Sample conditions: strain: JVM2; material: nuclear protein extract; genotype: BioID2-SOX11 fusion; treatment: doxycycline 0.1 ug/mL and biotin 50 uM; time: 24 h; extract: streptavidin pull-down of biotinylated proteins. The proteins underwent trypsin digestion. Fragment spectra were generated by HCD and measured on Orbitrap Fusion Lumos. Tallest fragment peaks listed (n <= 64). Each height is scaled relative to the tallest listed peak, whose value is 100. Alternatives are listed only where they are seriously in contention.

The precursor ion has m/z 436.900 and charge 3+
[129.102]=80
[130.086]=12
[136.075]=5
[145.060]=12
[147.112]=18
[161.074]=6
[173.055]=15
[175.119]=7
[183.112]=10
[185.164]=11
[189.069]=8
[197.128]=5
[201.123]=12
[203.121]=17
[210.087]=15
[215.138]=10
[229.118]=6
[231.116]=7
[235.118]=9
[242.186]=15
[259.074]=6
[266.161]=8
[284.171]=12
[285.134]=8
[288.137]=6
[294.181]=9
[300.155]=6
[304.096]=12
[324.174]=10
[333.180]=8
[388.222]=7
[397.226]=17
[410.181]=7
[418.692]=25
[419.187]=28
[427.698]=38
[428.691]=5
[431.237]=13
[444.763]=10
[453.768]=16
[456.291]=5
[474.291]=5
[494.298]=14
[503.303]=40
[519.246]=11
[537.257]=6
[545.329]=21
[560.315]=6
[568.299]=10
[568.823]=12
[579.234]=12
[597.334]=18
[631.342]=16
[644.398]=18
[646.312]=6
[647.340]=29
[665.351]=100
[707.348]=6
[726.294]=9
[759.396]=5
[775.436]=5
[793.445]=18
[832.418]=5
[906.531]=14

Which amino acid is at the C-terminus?
K, lysine.

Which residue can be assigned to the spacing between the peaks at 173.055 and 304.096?
Between the peaks lies a gap of 131.041, matching methionine (M), for which the residue mass is 131.040.

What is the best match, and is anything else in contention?
N[Deamidated]GMVLKPHFHK (prob. 99%)

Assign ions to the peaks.
129.102 y(1)-H2O; 130.086 y(1)-NH3; 145.060 a(2); 147.112 y(1); 173.055 b(2); 266.161 y(2)-H2O; 284.171 y(2); 288.137 GMV internal; 304.096 b(3); 333.180 y(5)^2; 397.226 y(6)^2; 431.237 y(3); 453.768 y(7)^2; 503.303 y(8)^2; 519.246 PHFH internal; 560.315 y(9)-NH3^2; 568.299 y(4); 568.823 y(9)^2; 597.334 y(10)^2; 665.351 y(5); 793.445 y(6); 906.531 y(7)

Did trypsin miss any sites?
Count: 0.

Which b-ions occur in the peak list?
b2 and b3.